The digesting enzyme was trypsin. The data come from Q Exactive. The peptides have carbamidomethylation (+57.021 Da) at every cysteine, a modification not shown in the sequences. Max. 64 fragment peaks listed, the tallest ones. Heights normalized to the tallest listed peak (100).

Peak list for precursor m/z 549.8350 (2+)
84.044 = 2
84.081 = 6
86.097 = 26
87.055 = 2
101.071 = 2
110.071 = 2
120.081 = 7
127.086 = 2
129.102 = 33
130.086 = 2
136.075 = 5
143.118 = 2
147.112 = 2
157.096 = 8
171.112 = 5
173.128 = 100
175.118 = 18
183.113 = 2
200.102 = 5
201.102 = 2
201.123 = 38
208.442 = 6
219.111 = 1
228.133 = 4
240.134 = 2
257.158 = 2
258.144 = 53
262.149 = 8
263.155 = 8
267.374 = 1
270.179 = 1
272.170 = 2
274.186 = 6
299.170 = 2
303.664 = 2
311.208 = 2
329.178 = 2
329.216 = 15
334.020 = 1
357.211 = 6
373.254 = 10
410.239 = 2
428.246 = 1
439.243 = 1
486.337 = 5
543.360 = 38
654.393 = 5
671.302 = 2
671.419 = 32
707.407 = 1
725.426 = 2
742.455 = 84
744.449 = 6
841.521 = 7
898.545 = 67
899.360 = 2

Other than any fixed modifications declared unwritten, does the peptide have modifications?
Nope.

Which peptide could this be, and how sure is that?
SLGVAQGIVVR (0.99)

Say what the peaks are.
- 84.044: Imm-Q-NH3
- 86.097: Imm-L/I
- 101.071: Imm-Q
- 129.102: int. GV-CO
- 143.118: int. LG-CO
- 157.096: int. GV
- 171.112: int. LG
- 173.128: a2+
- 175.118: y1+
- 183.113: b2-H2O+
- 200.102: int. AQ
- 201.123: b2+
- 228.133: int. GVA
- 240.134: b3-H2O+
- 257.158: y2-NH3+
- 258.144: b3+
- 270.179: int. LGV
- 274.186: y2+
- 299.170: int. VAQ
- 329.216: a4+
- 357.211: b4+
- 373.254: y3+
- 410.239: b5-H2O+
- 428.246: b5+
- 486.337: y4+
- 543.360: y5+
- 654.393: y6-NH3+
- 671.419: y6+
- 725.426: y7-NH3+
- 742.455: y7+
- 841.521: y8+
- 898.545: y9+

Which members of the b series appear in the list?
b2, b3, b4 and b5.